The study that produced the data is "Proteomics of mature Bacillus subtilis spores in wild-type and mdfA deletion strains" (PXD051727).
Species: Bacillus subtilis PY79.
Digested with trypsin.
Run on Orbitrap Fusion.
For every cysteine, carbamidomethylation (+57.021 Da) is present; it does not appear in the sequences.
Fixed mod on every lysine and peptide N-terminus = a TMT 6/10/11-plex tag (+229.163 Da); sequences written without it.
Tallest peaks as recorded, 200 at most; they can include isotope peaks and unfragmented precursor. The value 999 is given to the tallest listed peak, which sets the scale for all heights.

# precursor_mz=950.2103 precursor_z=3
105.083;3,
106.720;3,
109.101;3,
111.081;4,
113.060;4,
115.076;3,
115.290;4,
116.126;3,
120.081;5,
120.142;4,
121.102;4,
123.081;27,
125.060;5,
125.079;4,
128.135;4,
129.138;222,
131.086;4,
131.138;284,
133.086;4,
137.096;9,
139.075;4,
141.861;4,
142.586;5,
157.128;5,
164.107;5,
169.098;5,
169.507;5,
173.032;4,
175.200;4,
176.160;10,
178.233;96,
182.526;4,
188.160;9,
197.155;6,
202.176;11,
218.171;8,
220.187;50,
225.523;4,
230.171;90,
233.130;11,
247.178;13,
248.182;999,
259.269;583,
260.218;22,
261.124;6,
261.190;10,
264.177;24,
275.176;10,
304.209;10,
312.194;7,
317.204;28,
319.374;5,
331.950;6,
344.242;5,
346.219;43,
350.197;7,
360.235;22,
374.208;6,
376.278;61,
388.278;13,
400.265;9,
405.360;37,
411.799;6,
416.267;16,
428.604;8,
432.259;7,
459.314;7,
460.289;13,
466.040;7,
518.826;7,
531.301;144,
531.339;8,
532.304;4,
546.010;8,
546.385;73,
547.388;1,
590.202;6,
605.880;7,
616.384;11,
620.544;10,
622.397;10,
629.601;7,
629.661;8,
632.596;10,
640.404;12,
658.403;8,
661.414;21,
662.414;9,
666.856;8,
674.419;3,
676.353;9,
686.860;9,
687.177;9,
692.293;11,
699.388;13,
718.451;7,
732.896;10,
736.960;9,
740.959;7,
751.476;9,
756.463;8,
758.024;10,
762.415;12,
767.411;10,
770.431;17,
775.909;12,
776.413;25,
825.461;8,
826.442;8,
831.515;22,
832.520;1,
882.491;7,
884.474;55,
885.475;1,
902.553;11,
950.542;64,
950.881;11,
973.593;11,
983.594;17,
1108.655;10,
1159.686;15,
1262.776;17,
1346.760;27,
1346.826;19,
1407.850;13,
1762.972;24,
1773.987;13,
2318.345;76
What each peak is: none made
Best candidate: unassigned